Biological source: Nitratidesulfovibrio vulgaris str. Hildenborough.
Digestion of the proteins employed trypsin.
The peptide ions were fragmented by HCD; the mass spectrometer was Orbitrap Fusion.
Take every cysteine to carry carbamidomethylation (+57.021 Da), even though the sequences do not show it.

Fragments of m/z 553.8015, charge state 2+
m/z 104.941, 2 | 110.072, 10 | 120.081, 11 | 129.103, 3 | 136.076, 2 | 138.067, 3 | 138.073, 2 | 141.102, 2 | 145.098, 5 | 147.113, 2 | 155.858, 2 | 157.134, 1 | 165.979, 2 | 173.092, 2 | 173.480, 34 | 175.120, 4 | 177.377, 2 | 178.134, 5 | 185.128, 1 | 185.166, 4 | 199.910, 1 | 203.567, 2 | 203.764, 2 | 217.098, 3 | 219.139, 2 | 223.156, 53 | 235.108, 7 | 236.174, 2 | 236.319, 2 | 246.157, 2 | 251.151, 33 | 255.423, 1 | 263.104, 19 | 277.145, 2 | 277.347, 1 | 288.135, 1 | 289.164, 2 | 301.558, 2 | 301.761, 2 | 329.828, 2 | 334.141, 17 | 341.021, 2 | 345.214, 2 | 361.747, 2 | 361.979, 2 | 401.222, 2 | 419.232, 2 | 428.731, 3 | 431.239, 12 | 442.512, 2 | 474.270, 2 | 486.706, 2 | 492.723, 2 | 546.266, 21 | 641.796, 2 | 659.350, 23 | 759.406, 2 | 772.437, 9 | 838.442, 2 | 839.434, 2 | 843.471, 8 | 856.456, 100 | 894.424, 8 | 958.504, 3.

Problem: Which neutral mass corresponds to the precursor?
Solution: 1105.588 Da, calculated as (m/z − 1.00728) × 2.

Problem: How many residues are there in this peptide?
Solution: Residues: 10.

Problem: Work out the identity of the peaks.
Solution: 110.072 imm(H); 175.120 y1; 223.156 a2; 246.157 y2; 251.151 b2; 428.731 y8(2+); 474.270 y4; 759.406 y7; 838.442 y8-H2O; 839.434 y8-NH3; 856.456 y8

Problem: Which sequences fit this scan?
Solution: HIPVGEVEAR 0.98
Probably co-isolated: FDALIDAANR (2+, m/z 553.29): 263.104 b2; 289.164 y2; 334.141 b3; 431.239 y4; 546.266 y5; 659.350 y6; 772.437 y7; 843.471 y8; 958.504 y9